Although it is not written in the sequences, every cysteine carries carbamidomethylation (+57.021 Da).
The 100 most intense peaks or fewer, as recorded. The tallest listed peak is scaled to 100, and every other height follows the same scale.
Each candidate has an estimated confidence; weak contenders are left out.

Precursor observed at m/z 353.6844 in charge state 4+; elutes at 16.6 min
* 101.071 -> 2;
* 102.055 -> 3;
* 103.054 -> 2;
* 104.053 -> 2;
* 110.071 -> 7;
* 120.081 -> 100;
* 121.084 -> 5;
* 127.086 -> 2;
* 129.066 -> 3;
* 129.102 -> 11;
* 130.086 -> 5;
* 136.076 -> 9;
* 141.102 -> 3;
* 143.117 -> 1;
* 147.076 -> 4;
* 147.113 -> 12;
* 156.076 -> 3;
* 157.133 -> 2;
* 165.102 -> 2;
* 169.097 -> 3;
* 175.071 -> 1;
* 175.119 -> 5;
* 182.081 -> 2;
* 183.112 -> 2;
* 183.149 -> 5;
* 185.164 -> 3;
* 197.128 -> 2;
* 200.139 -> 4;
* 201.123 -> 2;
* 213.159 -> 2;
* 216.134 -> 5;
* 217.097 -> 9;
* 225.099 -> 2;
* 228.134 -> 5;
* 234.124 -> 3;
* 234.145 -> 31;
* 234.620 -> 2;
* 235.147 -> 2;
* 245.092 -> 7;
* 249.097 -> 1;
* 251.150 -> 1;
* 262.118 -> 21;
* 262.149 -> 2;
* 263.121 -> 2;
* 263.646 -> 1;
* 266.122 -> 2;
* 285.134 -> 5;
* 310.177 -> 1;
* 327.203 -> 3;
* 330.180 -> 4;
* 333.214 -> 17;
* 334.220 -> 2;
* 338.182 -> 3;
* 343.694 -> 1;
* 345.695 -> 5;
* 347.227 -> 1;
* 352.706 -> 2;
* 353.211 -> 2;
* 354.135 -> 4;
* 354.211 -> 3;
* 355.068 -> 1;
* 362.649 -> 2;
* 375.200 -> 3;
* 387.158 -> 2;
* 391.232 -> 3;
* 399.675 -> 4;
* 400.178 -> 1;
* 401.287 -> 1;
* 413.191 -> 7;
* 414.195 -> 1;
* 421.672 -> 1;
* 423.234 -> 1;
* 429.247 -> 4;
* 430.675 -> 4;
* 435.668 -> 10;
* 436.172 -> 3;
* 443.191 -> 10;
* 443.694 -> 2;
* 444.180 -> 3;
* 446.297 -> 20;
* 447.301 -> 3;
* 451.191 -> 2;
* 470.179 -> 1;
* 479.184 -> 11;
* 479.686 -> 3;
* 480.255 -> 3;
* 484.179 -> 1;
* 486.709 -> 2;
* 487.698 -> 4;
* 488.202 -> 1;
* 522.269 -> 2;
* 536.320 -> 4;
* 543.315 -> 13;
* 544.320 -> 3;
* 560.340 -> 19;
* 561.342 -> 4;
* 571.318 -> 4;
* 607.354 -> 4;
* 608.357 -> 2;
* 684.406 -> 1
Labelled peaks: y1 147.113; y2 234.145; y3 347.227; y5 571.318; y6 684.406; y7²⁺ 391.232; b2 285.134; b3 413.191; y1-H2O 129.102; y1-NH3 130.086; y2-H2O 216.134; int(ISH) 338.182; immonium Q 101.071; immonium M 104.053; immonium H 110.071; immonium F 120.081; immonium F 13C 121.084; y2 13C 235.147; b3 13C 414.195
Putative peptide: FHQMSPISHISK
Conf.: 0.99
PTMs: none; Chemical formula: C63H98N18O17S; Monoisotopic mass: 1410.7078 Da; Error: +0.5 ppm; Intensity explained: 40%; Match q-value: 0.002; Observed mass: 1410.708 Da

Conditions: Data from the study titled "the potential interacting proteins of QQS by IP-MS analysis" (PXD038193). Sample organism: Arabidopsis thaliana. Proteins were subjected to digestion with trypsin. Instrument and fragmentation method: LTQ, HCD.